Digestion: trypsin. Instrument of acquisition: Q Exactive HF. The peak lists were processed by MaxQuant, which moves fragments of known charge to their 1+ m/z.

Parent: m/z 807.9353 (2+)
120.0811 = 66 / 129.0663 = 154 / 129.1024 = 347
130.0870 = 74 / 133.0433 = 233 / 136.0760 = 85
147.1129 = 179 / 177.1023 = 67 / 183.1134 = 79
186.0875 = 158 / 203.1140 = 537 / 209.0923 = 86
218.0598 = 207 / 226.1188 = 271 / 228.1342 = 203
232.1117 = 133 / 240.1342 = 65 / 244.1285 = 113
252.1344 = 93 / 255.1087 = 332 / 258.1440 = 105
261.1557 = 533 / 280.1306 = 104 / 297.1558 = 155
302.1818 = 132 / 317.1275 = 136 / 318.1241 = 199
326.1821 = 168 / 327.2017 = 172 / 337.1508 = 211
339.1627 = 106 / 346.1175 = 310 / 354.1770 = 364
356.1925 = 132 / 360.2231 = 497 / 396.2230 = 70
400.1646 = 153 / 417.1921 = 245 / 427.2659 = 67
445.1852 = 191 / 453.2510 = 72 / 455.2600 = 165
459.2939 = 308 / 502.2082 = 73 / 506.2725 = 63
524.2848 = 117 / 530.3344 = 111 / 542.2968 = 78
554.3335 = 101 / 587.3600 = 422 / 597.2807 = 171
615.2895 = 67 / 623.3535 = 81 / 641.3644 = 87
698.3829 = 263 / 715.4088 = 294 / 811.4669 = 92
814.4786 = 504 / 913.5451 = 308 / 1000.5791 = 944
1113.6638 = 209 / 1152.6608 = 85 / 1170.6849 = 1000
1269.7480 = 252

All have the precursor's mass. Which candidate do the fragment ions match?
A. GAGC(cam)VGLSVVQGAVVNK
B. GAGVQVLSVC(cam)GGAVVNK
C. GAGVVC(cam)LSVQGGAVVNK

GAGC(cam)VGLSVVQGAVVNK (A). In terms of matched b and y ions, the counts are 18 for A, 10 for B and 9 for C.

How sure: firm, 99%
Annotated peaks: 147.1129 is y1, 261.1557 is y2, 360.2231 is y3, 459.2939 is y4, 530.3344 is y5, 715.4088 is y7, 814.4786 is y8, 913.5451 is y9, 1000.5791 is y10, 1113.6638 is y11, 1170.6849 is y12, 1269.7480 is y13, 129.0663 is b2, 186.0875 is b3, 346.1175 is b4, 445.1852 is b5, 502.2082 is b6, 615.2895 is b7, 129.1024 is y1-H2O, 130.0870 is y1-NH3, 244.1285 is y2-NH3, 698.3829 is y7-NH3, 1152.6608 is y12-H2O, 597.2807 is b7-H2O, 318.1241 is a4, 417.1921 is a5, 218.0598 is int(GC(cam)), 228.1342 is int(VQ), 240.1342 is int(GLS-H2O), 258.1440 is int(GLS), 317.1275 is int(GC(cam)V), 327.2017 is int(VVQ), 356.1925 is int(VQGA), 133.0433 is imm. C(cam)